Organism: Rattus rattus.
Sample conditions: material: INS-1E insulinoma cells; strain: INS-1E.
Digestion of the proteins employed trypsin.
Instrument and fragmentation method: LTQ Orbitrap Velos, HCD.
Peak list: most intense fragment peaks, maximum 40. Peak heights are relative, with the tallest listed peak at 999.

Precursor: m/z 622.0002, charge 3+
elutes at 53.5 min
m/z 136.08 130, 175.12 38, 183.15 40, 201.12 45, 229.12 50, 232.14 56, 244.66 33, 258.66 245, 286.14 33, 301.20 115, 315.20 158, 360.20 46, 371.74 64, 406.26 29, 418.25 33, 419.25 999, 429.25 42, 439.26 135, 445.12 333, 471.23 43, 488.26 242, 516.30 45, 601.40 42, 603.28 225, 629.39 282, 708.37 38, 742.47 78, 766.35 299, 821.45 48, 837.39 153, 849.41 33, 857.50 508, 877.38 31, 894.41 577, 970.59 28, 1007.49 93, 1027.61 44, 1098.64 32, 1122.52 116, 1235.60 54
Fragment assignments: 175.12 -> y1 +R; 232.14 -> y2 +G; 360.20 -> y3 +Q; 488.26 -> y4 +Q; 603.28 -> y5 +D; 766.35 -> y6 +Y; 837.39 -> y7 +A; 894.41 -> y8 +G; 1007.49 -> y9 +L; 1122.52 -> y10 +D; 1235.60 -> y11 +L; 419.25 -> b1 +[+304.2054]-N; 516.30 -> b2 +P; 629.39 -> b3 +L; 742.47 -> b4 +L; 857.50 -> b5 +D; 970.59 -> b6 +L; 1027.61 -> b7 +G; 1098.64 -> b8 +A; 471.23 -> y4-17; 877.38 -> y8-17; 601.40 -> a3; 201.12 -> int. LD-28; 229.12 -> int. LD; 286.14 -> int. DLG; 439.26 -> int. PLLD; 136.08 -> immonium Y
Match: [+304.2054]-NPLLDLGAYDQQGR
Match confidence: 99%
Modifications: an iTRAQ 8-plex tag on the N-terminus | Share of listed intensity explained: 79% | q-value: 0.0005 | From protein: Nuclear pore membrane glycoprotein 210 (Nup210, P11654) | Order taken from the database: none